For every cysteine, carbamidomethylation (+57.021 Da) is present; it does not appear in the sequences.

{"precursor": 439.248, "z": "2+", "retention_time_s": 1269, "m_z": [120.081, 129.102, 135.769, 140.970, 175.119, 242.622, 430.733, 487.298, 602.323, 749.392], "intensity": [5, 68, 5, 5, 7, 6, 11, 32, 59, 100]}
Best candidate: KFDAQLR (99%)
Modifications: none; Matched intensity: 72%
Fragment annotation:
120.081  F immonium
175.119  y1
430.733  precursor-NH3^2
487.298  y4
602.323  y5
749.392  y6

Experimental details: Protein digestion was performed with trypsin. The peptide ions were fragmented by HCD; the mass spectrometer was Orbitrap Fusion Lumos.